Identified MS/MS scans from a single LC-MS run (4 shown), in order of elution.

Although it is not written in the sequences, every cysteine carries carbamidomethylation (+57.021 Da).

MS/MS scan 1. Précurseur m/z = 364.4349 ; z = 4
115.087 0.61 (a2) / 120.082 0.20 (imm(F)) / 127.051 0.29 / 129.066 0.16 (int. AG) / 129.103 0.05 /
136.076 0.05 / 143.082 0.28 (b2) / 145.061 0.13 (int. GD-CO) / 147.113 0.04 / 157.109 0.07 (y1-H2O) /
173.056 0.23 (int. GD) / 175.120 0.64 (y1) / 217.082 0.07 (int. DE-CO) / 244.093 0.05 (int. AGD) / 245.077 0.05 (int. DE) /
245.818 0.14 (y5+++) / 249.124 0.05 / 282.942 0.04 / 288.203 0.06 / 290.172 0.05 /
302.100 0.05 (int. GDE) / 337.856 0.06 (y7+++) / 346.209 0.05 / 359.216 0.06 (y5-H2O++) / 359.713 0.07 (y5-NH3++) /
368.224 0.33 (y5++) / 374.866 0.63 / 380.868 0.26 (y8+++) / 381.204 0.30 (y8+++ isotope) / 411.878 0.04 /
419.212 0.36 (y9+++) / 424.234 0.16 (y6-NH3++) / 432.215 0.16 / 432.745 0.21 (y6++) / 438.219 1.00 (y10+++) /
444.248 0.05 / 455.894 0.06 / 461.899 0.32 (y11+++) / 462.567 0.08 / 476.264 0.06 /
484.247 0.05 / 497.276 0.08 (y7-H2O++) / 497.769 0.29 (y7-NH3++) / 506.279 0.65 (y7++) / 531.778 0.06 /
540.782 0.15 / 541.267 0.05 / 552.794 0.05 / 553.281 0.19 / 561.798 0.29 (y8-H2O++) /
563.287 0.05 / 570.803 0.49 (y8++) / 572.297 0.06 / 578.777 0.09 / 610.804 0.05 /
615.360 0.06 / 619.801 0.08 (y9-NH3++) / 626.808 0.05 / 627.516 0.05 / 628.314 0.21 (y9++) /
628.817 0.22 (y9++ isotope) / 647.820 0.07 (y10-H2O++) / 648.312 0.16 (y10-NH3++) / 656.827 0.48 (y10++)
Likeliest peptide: AAGDEFETRFRR
Chance of being right: 99%
Could also be: none close

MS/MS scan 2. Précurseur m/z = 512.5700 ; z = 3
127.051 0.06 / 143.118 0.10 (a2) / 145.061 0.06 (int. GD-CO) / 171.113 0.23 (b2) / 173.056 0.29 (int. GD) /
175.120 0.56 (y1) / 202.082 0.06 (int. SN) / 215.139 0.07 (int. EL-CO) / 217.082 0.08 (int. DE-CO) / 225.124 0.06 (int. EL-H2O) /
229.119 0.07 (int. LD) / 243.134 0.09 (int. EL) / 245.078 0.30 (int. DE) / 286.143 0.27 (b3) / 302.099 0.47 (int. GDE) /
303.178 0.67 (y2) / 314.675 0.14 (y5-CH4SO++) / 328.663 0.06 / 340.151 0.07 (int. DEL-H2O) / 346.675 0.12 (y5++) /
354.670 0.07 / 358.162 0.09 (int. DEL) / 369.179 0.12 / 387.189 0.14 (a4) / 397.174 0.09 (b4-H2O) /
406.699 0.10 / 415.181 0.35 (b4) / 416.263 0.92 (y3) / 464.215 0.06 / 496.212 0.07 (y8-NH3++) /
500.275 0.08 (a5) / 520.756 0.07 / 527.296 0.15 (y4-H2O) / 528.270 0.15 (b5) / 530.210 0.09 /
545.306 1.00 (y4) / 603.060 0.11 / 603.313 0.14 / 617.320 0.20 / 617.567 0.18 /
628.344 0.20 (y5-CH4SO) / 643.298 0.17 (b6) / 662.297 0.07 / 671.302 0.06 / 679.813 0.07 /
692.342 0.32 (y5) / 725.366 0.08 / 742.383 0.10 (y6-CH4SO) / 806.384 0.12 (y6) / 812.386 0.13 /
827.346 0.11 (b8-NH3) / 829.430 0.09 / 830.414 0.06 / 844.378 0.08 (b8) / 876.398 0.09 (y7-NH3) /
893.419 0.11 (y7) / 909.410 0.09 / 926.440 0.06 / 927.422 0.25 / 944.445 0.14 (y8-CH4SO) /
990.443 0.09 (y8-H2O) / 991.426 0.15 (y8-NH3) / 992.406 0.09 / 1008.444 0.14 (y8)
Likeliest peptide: IGDELDSNM[+15.9949]ELQR
Chance of being right: 90%
Could also be: none close

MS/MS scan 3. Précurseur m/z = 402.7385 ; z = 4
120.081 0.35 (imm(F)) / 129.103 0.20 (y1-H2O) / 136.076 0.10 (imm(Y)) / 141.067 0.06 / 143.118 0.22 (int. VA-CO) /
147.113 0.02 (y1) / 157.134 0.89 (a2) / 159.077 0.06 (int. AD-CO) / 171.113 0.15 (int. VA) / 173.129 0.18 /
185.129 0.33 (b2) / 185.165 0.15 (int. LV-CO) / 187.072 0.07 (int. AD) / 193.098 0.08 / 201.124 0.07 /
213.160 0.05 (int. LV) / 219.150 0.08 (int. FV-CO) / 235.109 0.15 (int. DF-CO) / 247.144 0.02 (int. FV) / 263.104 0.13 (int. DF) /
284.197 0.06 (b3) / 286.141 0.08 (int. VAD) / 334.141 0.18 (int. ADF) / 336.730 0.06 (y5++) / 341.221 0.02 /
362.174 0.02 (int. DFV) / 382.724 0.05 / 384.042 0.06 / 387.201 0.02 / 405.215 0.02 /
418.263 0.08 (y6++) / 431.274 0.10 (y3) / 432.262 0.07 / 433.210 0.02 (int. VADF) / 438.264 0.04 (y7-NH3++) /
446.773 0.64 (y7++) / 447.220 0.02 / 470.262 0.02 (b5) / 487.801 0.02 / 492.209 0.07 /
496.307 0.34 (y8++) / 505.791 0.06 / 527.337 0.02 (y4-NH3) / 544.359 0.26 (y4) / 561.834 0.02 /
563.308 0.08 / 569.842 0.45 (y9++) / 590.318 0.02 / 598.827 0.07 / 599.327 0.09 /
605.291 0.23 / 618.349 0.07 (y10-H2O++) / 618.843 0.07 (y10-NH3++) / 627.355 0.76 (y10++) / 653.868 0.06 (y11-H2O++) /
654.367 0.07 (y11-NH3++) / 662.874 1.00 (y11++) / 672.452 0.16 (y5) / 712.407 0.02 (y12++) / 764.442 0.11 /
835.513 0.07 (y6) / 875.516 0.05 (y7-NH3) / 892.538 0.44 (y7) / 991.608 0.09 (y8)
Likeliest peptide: ALVADFVGYKLRQK
Chance of being right: 99%
Could also be: none close

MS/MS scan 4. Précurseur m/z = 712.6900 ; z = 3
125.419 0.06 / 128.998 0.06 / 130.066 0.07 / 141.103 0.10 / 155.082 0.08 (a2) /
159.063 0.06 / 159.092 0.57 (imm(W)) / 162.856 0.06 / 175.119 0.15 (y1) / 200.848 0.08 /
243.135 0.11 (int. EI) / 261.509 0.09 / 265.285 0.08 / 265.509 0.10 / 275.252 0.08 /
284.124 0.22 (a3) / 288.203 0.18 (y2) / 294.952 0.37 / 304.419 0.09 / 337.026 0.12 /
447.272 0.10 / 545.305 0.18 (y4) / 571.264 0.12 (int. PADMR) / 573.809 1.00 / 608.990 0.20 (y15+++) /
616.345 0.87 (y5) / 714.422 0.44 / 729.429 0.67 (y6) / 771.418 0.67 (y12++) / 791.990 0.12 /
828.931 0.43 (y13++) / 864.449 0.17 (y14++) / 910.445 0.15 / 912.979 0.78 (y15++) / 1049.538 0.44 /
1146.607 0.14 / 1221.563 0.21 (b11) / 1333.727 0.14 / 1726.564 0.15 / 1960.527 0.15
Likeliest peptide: [-17.0265]-QAEPADMRPEIWIAQELR
Chance of being right: 99%
Could also be: none close

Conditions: The biological material was derived from Homo sapiens. The digestion used trypsin. The data were collected using HCD fragmentation.